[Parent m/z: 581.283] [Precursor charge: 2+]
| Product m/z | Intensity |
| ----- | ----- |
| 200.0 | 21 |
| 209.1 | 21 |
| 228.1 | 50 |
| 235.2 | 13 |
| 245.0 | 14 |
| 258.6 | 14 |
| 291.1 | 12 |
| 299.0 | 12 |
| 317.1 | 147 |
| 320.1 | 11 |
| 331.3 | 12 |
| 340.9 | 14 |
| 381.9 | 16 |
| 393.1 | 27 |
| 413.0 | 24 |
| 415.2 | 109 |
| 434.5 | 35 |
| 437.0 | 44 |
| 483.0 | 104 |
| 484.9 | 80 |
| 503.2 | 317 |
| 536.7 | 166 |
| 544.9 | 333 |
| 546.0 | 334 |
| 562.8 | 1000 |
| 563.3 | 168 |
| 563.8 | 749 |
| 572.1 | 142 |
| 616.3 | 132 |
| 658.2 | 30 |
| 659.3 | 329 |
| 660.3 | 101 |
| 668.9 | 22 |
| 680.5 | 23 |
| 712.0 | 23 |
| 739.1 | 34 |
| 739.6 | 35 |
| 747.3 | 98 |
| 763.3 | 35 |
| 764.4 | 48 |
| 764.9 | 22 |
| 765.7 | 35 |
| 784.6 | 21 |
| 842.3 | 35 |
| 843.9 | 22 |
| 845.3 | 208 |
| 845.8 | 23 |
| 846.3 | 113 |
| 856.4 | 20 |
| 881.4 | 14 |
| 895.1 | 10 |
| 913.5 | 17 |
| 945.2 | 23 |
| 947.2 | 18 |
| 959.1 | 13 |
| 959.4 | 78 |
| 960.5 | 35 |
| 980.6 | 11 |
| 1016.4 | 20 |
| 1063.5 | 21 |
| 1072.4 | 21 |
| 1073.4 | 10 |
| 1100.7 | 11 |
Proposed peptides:
* DGEIMLWNLA (almost certain, 99%)
PTMs: none; Monoisotopic mass: 1160.5536 Da; Explained intensity: 30%; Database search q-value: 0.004; From protein: Small ribosomal subunit protein RACK1 (ASC1, P38011); Neutral mass: 1160.551 Da; Termini: one end was not made by the enzyme
What each peak is: b6 at 659.3 | y4 at 503.2 | b7 at 845.3 | y3 at 317.1 | parent-H2O 2+ at 572.1 | y5 at 616.3 | b4 at 415.2 | b6 isotope at 660.3 | y6 at 747.3 | b8 at 959.4 | b8 isotope at 960.5 | b9 at 1072.4 | b9 isotope at 1073.4

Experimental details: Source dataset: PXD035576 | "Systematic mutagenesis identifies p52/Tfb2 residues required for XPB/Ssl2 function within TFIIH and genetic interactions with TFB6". Organism: Saccharomyces cerevisiae. Sample details: material: Rad3-protein A immunoprecipitate (TFIIH) from whole-cell extract; medium: CSM minus leucine; extract: IgG pull-down, TEV elution, trypsin digest. The protease used was trypsin. Instrument: Orbitrap Eclipse. Fragment m/z values are accurate only to about 0.5.